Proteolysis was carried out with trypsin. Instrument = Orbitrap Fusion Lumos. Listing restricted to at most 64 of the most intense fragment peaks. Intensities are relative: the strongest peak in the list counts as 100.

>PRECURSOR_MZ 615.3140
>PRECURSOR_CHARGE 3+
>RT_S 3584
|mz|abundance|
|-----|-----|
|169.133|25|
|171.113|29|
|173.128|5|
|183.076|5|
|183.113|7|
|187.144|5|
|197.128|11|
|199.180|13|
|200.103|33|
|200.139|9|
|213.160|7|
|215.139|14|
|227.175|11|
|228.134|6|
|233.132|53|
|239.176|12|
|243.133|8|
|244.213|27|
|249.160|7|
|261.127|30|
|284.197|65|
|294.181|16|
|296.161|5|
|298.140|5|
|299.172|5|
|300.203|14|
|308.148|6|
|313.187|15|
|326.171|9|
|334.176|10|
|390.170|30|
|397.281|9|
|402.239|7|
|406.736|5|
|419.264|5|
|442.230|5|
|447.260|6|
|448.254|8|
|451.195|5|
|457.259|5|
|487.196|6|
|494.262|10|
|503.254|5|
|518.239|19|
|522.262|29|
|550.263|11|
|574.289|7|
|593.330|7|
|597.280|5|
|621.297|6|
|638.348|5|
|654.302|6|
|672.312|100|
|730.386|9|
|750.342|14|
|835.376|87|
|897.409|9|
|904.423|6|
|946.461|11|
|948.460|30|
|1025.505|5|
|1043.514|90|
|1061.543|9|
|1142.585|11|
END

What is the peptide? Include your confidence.
M(ox)LEIAQVPSEHVAEFK (confident, 99%)

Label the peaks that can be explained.
b2-CH4SO at 197.128; a2 at 233.132; b2 at 261.127; y2 at 294.181; internal AQV at 299.172; internal IAQ at 313.187; b3-CH4SO at 326.171; b3 at 390.170; internal EIAQ at 442.230; internal PSEH at 451.195; y4 at 494.262; b4 at 503.254; y9++ at 522.262; internal PSEHV at 550.263; b5 at 574.289; y5 at 593.330; internal PSEHVA at 621.297; b6-CH4SO at 638.348; y6 at 730.386; y8 at 946.461; y9-H2O at 1025.505; y9 at 1043.514; y10 at 1142.585